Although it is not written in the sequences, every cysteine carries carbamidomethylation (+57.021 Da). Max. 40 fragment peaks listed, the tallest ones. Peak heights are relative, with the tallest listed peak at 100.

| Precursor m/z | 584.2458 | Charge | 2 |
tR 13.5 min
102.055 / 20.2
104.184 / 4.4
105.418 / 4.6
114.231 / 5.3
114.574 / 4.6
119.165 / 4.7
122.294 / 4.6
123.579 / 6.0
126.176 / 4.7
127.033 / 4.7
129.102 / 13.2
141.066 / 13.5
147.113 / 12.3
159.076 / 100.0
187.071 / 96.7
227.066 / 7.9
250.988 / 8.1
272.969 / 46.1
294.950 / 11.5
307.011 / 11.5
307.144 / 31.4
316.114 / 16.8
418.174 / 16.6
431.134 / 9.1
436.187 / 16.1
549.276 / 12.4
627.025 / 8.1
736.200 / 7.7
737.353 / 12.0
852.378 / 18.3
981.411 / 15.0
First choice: DAEDSTIECK - 99%
Modifications: only the fixed ones | Elemental formula: C45H74N12O22S | Monoisotopic mass: 1166.4761 Da | Intensity explained: 70% | Bond coverage: 7 of 9 | Order not fixed by the main ion series: D1-A2, S5-T6
Ions assigned: immonium E 102.055; y1-H2O 129.102; y1 147.113; a2 159.076; b2 187.071; y2 307.144; b3 316.114; y3-H2O 418.174; y3 436.187; y4 549.276; y6 737.353; y7 852.378; y8 981.411

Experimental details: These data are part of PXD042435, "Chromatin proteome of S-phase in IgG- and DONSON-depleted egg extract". Source organism: Xenopus laevis. The sample: material: egg extract replicating chromatin; fraction: band 05. Digestion protease: trypsin. The spectra were recorded on Orbitrap Fusion Lumos.